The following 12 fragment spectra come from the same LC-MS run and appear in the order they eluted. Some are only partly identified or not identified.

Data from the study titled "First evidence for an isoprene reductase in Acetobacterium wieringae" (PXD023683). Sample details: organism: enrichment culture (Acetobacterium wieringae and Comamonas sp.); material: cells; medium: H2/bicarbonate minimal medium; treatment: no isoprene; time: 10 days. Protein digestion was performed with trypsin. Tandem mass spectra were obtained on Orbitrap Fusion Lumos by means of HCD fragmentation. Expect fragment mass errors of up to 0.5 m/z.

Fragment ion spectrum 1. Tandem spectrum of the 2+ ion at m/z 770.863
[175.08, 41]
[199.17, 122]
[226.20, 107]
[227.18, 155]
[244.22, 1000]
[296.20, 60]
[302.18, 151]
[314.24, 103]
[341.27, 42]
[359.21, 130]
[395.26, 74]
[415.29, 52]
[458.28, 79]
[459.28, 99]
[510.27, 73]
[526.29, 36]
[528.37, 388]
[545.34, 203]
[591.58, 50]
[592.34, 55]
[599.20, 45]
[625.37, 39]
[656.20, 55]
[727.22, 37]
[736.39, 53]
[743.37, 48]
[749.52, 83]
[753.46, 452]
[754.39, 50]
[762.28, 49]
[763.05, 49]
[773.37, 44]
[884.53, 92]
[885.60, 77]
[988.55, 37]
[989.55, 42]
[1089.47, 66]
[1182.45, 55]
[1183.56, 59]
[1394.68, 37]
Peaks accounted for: no assignments
Hits: not identified

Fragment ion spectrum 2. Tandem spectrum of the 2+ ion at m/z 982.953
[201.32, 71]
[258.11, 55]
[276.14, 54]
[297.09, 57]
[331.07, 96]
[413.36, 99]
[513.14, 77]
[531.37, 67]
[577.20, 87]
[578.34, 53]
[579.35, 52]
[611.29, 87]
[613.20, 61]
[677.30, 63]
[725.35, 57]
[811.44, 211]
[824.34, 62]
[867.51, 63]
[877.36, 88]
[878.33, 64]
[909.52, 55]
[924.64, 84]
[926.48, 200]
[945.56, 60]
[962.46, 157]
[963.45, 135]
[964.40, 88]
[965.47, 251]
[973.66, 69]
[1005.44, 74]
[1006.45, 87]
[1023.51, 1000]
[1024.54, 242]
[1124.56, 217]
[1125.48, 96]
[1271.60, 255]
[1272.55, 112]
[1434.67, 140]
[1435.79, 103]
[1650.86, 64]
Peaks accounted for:
276.14 y2
413.36 y3
811.44 y7
926.48 y8
1023.51 y9
1124.56 y10
1271.60 y11
1434.67 y12
1650.86 y14
201.32 b2
531.37 b5
258.11 y2-H2O
909.52 y8-NH3
1005.44 y9-H2O
1006.45 y9-NH3
297.09 b3-H2O
513.14 b5-H2O
677.30 b6-NH3
824.34 b7-NH3
1024.54 y9 isotope
1125.48 y10 isotope
1272.55 y11 isotope
1435.79 y12 isotope
Hits:
* VTNSEYFTPN[+0.9840]GNNIHEK [probable, 95%]

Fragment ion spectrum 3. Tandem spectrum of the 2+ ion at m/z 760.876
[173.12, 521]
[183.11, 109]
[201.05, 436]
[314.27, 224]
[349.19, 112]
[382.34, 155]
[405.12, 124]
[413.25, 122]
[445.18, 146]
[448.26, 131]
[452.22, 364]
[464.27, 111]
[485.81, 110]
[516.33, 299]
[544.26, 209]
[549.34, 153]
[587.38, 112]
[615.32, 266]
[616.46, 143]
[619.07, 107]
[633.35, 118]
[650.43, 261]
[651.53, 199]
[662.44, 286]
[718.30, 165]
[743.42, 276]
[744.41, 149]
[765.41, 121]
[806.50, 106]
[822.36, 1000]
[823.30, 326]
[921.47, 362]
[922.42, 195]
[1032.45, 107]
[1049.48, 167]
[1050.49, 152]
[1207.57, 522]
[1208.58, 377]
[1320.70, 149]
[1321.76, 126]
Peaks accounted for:
448.26 y4
549.34 y5
650.43 y6
765.41 y7
822.36 y8
921.47 y9
1049.48 y10
1207.57 y12
1320.70 y13
201.05 b2
314.27 b3
633.35 y6-NH3
452.22 y9-H2O(2+)
1032.45 y10-NH3
516.33 y10-H2O(2+)
183.11 b2-H2O
173.12 a2
823.30 y8 isotope
922.42 y9 isotope
1208.58 y12 isotope
1321.76 y13 isotope
Hits:
* SILGTQVGDTTEDGK [confident, 99%]

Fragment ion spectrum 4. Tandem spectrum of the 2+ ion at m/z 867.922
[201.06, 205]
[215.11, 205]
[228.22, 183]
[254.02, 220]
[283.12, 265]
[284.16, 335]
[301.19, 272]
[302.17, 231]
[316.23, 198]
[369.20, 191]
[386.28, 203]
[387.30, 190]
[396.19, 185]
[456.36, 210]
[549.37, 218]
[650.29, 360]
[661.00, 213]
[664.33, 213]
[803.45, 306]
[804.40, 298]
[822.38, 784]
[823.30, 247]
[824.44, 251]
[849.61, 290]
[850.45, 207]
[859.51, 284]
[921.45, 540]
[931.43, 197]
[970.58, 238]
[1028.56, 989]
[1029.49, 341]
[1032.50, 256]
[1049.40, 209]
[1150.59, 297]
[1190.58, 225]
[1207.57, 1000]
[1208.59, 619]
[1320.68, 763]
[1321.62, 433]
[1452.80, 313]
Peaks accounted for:
549.37 y5
650.29 y6
822.38 y8
921.45 y9
1049.40 y10
1150.59 y11
1207.57 y12
1320.68 y13
661.00 y13(2+)
215.11 b2
970.58 b10
301.19 y3-H2O
1032.50 y10-NH3
1190.58 y12-NH3
284.16 b3-H2O
823.30 y8 isotope
1208.59 y12 isotope
1321.62 y13 isotope
Hits:
* VN[+0.9840]SILGTQVGDTTEDGK [probable, 95%]

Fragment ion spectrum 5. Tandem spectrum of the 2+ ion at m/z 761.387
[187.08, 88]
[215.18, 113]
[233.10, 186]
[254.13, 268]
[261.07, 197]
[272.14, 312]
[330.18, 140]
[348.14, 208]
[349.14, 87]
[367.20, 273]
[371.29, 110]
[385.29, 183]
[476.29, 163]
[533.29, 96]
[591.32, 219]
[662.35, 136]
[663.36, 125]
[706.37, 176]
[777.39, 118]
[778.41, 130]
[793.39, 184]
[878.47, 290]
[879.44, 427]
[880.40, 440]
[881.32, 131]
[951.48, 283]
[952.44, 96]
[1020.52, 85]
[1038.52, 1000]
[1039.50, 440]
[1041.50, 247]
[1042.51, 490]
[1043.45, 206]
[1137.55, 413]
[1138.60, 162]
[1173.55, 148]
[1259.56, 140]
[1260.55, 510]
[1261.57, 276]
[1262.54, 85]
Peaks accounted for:
476.29 y4
591.32 y5
706.37 y6
793.39 y7
880.40 y8
951.48 y9
1038.52 y10
1137.55 y11
272.14 b3
385.29 b4
371.29 y3-H2O
1020.52 y10-H2O
254.13 b3-H2O
367.20 b4-H2O
881.32 y8 isotope
952.44 y9 isotope
1039.50 y10 isotope
1138.60 y11 isotope
Hits:
* GITLVSASSN[+0.9840]DSELK [confident, 98%]

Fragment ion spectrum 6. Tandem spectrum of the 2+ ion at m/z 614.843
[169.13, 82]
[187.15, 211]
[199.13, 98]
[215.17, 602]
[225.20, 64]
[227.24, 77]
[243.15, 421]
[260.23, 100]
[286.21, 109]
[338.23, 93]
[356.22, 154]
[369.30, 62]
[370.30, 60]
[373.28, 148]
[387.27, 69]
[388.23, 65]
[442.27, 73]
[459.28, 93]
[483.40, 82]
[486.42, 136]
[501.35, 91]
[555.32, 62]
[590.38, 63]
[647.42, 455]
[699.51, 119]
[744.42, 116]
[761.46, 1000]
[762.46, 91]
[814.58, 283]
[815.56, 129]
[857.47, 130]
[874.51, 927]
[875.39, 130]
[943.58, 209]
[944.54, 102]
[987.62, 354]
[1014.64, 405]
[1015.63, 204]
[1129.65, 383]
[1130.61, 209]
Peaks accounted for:
260.23 y2
373.28 y3
486.42 y4
699.51 y6
814.58 y7
943.58 y8
1014.64 y9
1129.65 y10
215.17 b2
286.21 b3
356.22 y3-NH3
187.15 a2
387.27 a4
815.56 y7 isotope
944.54 y8 isotope
1015.63 y9 isotope
1130.61 y10 isotope
Hits:
* VDAEN[+0.9840]NVLLIK [probable, 85%]
* VDAENN[+0.9840]VLLIK [unlikely, 10%]
The peaks do not settle the modification site.

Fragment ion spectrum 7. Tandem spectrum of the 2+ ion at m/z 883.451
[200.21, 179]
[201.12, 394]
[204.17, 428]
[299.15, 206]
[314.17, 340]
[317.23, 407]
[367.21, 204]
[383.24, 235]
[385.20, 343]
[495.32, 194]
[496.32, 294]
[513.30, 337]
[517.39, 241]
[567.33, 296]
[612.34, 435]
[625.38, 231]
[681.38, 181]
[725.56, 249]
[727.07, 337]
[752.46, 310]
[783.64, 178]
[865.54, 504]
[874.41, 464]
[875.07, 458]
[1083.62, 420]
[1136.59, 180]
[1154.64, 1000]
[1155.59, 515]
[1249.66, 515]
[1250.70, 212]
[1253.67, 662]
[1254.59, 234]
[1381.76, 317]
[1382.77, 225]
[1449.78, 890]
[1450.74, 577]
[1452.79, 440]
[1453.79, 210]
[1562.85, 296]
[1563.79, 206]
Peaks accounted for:
204.17 y2
317.23 y3
517.39 y5
725.56 y7
1083.62 y11
1154.64 y12
1253.67 y13
1381.76 y14
1452.79 y15
727.07 y15(2+)
783.64 y16(2+)
201.12 b2
314.17 b3
385.20 b4
513.30 b5
612.34 b6
1249.66 b13
1449.78 b15
1562.85 b16
299.15 y3-H2O
1136.59 y12-H2O
367.21 b4-H2O
495.32 b5-H2O
496.32 b5-NH3
752.46 b8-H2O
865.54 b9-H2O
874.41 precursor-H2O(2+)
1155.59 y12 isotope
1250.70 b13 isotope
1254.59 y13 isotope
1382.77 y14 isotope
1450.74 b15 isotope
1453.79 y15 isotope
1563.79 b16 isotope
Hits:
* EAIAQVASISAADAEIGK plus a sodium ion in place of a proton (+21.982 Da), site not determined [probable, 90%]

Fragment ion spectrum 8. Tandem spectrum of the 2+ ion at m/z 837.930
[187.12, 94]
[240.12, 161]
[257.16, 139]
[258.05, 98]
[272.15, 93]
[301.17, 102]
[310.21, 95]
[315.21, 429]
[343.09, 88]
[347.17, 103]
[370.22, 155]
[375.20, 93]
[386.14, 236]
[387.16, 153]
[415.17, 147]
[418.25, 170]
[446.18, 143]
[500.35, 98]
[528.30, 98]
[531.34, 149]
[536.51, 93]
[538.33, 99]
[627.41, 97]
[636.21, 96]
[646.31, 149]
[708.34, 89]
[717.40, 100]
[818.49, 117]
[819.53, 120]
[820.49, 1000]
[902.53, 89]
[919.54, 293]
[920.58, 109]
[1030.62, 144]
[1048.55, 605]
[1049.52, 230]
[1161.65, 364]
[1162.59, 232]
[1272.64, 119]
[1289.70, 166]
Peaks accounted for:
347.17 y3
418.25 y4
531.34 y5
646.31 y6
717.40 y7
818.49 y8
919.54 y9
1048.55 y10
1161.65 y11
1289.70 y12
315.21 b3
386.14 b4
627.41 b6
902.53 y9-NH3
1030.62 y10-H2O
1272.64 y12-NH3
240.12 b2-H2O
920.58 y9 isotope
1049.52 y10 isotope
1162.59 y11 isotope
Hits:
* [+43.0058]-TLGAQIETTADIAAEK [probable, 90%]

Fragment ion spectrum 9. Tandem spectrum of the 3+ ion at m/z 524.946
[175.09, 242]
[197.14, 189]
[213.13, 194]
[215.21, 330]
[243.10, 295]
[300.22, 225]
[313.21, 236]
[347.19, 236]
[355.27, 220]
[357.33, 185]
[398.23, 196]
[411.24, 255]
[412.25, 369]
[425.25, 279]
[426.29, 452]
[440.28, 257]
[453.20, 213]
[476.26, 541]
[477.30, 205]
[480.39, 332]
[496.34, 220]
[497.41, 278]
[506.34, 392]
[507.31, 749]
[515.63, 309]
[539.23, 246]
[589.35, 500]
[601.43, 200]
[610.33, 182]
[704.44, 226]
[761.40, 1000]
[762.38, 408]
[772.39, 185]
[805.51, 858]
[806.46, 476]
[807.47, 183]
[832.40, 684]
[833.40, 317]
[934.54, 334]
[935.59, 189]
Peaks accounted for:
175.09 y1
347.19 y3
476.26 y4
589.35 y5
704.44 y6
761.40 y7
832.40 y8
300.22 b3
539.23 b6-H2O
610.33 b7-H2O
426.29 b10-H2O(2+)
477.30 y4 isotope
762.38 y7 isotope
833.40 y8 isotope
Hits:
* ADIVASALAGDLETAR [confident, 99%]

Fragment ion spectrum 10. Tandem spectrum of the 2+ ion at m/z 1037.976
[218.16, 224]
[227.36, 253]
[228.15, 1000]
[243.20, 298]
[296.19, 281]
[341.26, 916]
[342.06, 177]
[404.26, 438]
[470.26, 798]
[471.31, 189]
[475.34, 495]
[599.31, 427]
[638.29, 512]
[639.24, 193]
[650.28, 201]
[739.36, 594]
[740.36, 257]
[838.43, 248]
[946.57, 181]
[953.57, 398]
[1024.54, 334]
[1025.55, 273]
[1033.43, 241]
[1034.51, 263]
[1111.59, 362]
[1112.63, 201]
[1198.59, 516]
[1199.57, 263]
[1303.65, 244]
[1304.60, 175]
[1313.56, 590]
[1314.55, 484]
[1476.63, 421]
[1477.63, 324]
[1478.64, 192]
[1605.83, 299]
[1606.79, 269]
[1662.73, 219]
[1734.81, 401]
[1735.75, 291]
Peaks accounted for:
218.16 y2
404.26 y4
475.34 y5
638.29 y6
739.36 y7
838.43 y8
953.57 y9
1024.54 y10
1111.59 y11
1198.59 y12
1313.56 y13
1476.63 y14
1605.83 y15
1734.81 y16
228.15 b2
341.26 b3
470.26 b4
599.31 b5
946.57 b8-H2O
1033.43 b9-H2O
1034.51 b9-NH3
471.31 b4 isotope
639.24 y6 isotope
740.36 y7 isotope
1025.55 y10 isotope
1112.63 y11 isotope
1199.57 y12 isotope
1314.55 y13 isotope
1477.63 y14 isotope
1606.79 y15 isotope
1735.75 y16 isotope
Hits:
* [+43.0058]-ALIEEYDSSADVTYAGEAK [likely, 75%]

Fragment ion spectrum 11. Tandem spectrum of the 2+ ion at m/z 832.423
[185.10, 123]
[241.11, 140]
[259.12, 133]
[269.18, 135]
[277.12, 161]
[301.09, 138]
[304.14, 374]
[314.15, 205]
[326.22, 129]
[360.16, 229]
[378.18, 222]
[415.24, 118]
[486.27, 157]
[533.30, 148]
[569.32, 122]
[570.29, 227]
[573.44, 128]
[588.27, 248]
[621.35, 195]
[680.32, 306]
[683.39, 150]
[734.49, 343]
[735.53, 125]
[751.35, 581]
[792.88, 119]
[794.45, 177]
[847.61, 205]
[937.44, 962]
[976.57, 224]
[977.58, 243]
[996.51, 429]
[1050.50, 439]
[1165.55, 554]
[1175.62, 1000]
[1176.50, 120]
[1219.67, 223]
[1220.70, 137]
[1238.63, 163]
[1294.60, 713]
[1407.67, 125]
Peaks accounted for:
621.35 y7
734.49 y8
847.61 y9
976.57 y10
1219.67 y12
185.10 b2
314.15 b3
415.24 y5-H2O or y9-H2O(2+)
735.53 y8 isotope
1220.70 y12 isotope
Hits:
* LAEMGWEILSTGGTAK [probable, 90%]

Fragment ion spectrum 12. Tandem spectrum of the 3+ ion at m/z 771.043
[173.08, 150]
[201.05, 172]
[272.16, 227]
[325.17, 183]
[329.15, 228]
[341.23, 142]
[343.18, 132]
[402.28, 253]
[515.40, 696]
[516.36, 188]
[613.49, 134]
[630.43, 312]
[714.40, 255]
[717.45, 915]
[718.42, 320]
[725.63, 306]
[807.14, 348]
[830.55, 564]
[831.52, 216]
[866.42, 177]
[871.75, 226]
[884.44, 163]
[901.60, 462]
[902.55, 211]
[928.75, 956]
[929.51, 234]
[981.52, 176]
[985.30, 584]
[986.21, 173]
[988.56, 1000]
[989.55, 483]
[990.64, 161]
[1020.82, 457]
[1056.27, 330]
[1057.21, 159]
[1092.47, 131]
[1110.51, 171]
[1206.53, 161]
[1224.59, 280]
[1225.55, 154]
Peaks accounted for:
402.28 y4
515.40 y5
630.43 y6
717.45 y7
830.55 y8
901.60 y9
988.56 y10
714.40 y14(2+)
871.75 y16(2+)
928.75 y17(2+)
985.30 y18(2+)
1020.82 y19(2+)
1056.27 y20(2+)
201.05 b2
272.16 b3
343.18 b4
884.44 b8
981.52 b9
1110.51 b10
1224.59 b11
325.17 b4-H2O
866.42 b8-H2O
1092.47 b10-H2O
1206.53 b11-H2O
173.08 a2 or y3(2+)
516.36 y5 isotope
718.42 y7 isotope
831.52 y8 isotope
902.55 y9 isotope
989.55 y10 isotope
1225.55 b11 isotope
Hits:
* EAAALNEYPENVSALSDLGIGR, carrying a sodium ion in place of a proton (+21.982 Da) at an undetermined site [probable, 90%]